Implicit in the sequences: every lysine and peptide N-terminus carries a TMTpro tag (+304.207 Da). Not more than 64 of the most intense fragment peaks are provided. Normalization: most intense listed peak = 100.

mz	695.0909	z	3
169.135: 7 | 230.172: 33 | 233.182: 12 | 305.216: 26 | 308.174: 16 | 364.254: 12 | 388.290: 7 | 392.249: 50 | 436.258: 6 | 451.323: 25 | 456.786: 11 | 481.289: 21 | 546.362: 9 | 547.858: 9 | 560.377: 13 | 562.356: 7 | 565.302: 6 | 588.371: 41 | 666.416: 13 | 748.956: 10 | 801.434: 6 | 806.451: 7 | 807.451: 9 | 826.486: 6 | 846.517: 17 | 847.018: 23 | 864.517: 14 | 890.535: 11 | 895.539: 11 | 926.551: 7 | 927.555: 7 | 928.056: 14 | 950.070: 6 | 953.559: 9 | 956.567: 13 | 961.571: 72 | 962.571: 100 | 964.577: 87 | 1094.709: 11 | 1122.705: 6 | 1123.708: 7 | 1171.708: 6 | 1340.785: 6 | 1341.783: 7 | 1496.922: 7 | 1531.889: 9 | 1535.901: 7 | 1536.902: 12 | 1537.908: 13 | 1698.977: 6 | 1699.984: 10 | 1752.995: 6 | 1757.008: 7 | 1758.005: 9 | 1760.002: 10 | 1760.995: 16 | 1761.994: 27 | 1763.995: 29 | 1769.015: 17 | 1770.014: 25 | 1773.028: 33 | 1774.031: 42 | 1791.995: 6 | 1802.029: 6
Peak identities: intact tag 305.216, a1 364.254, b1 392.249, y1 451.323, b6^2 456.786, y6^2 481.289, a3 560.377, y2-NH3 562.356, b3 588.371, y3 666.416, y13^2 846.517, y13^2 iso1 847.018, y5 864.517, b6-NH3 895.539, y6 961.571, a8 1094.709, b8 1122.705, b8 iso1 1123.708, y8 1171.708
What it could be:
1) SPVPARPLPPTSQK [99%]
Calculated monoisotopic mass: 2082.2447 Da | Precursor error: +3.0 ppm | Species: Mus musculus | Measured neutral mass: 2082.251 Da

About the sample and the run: The biological material was derived from Mus musculus. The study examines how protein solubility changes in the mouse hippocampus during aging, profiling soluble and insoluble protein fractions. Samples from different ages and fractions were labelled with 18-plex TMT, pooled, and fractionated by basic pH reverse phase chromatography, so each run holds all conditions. Sample details: run type: fraction series; material: hippocampus; fraction: 1. The digestion used trypsin. Note that the data were acquired on Orbitrap Exploris 480 with HCD fragmentation.